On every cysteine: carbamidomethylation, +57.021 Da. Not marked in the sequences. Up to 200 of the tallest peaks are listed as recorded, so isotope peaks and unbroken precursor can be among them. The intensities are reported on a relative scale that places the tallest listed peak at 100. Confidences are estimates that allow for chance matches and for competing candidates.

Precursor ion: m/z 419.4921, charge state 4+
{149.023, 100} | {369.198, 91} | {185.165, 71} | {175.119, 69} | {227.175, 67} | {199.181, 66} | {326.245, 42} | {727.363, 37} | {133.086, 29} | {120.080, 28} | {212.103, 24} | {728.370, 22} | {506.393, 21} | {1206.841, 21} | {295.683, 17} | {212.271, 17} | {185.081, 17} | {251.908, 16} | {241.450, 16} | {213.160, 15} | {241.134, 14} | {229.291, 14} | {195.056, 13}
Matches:
1) ILVIQGPNLNMLGHR | very likely, 90%
PTMs: none
Molecular formula: C74H127N23O19S
Calculated monoisotopic mass: 1673.9399 Da
Precursor error: -0.4 ppm
Backbone bonds with an ion: 5 of 14
Protein: 3-dehydroquinate dehydratase (aroQ, Q48255)
Taxon: Helicobacter pylori
Neutral mass: 1673.939 Da
Annotated peaks: 175.119 y(1), 185.165 internal LV-CO, 199.181 a(2), 212.103 internal PN, 213.160 internal LV, 227.175 b(2), 326.245 b(3), 369.198 y(3), 727.363 y(6), 728.370 y(6) isotope

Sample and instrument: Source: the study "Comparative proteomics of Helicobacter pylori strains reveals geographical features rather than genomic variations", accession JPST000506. Conditions of this sample: organism: Helicobacter pylori. The enzyme used for digestion was trypsin.